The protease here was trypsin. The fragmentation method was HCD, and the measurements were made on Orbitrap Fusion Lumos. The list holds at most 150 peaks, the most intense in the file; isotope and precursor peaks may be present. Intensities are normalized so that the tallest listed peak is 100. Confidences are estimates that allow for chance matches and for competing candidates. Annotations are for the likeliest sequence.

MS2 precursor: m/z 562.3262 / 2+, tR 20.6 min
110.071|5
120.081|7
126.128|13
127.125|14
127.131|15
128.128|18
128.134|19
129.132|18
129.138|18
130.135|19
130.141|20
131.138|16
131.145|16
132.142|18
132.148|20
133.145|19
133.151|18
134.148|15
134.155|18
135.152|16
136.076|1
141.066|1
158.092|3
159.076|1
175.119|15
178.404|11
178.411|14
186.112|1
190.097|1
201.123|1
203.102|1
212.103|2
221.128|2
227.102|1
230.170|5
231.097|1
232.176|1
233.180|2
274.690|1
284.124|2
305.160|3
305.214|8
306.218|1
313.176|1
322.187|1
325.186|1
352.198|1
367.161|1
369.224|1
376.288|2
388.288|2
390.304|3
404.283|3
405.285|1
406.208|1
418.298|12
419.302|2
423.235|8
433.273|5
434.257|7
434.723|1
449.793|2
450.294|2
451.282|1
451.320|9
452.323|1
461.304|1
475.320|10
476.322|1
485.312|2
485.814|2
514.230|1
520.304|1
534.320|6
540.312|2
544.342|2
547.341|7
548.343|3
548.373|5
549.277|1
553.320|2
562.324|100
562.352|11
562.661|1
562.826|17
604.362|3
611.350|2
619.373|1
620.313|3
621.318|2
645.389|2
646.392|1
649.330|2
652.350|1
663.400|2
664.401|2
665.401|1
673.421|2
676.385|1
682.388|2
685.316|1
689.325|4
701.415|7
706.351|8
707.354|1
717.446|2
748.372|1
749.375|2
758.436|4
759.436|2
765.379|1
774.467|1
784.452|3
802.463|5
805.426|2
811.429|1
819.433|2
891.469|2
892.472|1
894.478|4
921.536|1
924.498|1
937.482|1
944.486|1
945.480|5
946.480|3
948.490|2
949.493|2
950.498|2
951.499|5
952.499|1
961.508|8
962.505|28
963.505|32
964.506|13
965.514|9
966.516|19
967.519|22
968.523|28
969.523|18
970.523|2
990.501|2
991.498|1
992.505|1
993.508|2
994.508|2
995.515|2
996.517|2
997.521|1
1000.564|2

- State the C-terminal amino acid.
  Arginine, R.

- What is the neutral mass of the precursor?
  M = (m/z − 1.00728) × 2 = 1122.638 Da.

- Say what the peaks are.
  [(175.119, "y1"), (322.187, "y2"), (423.235, "y3"), (649.330, "y5"), (706.351, "y6"), (418.298, "b1"), (475.320, "b2"), (701.415, "b4"), (802.463, "b5"), (158.092, "y1-NH3"), (305.160, "y2-NH3"), (406.208, "y3-NH3"), (689.325, "y6-NH3"), (784.452, "b5-H2O"), (390.304, "a1"), (673.421, "a4"), (774.467, "a5"), (553.320, "prec-H2O(2+)"), (562.324, "prec(2+)"), (284.124, "int(GPE)"), (120.081, "imm. F"), (305.214, "cleaved tag"), (126.128, "reporter ion"), (127.125, "reporter ion"), (127.131, "reporter ion"), (128.128, "reporter ion"), (128.134, "reporter ion"), (129.132, "reporter ion"), (129.138, "reporter ion"), (130.135, "reporter ion"), (130.141, "reporter ion"), (131.138, "reporter ion"), (131.145, "reporter ion"), (132.142, "reporter ion"), (132.148, "reporter ion"), (133.145, "reporter ion"), (133.151, "reporter ion"), (134.148, "reporter ion"), (134.155, "reporter ion"), (135.152, "reporter ion"), (306.218, "cleaved tag iso1"), (419.302, "b1 iso1"), (476.322, "b2 iso1"), (562.826, "prec(2+) iso1"), (707.354, "y6 iso1")]

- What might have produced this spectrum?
    (tmtpro)-LGPETFR [0.95]

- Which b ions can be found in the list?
  b1, b2, b4 and b5.